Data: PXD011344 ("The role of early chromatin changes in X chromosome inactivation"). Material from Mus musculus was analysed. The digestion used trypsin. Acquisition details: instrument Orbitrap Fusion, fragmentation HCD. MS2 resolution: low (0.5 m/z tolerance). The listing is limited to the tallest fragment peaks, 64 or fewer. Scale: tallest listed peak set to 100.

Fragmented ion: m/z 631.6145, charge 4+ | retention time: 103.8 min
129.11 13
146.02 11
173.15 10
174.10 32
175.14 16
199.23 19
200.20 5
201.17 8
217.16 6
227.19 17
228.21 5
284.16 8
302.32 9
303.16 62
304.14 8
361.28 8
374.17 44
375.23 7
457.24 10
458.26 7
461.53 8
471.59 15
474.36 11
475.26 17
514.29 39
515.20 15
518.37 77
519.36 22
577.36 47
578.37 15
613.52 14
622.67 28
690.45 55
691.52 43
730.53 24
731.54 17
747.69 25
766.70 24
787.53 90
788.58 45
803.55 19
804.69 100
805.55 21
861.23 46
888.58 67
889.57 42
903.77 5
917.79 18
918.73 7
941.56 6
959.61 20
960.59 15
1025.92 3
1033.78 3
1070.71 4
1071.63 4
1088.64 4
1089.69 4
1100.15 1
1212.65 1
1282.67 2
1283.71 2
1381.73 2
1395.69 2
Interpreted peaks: 199.23 a2, 227.19 b2, 361.28 y3, 457.24 y4-17, 474.36 y4, 577.36 y5, 578.37 y5 isotope, 690.45 y6, 747.69 b14^2, 766.70 y21^3, 803.55 y7, 804.69 b15^2, 861.23 b16^2, 917.79 b17^2, 1025.92 b19^2, 1212.65 b11
Candidate: LLVGSKDDERVPALNLLICLVSR
ID confidence: 99%
PTMs: none; Error: +1.4 ppm; Matched intensity: 31%; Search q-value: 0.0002; Protein match: Gem-associated protein 2 (Gemin2, Q9CQQ4); Measured neutral mass: 2522.429 Da; Order not shown by the fragments: V3-V11, P12-L14, V21-R23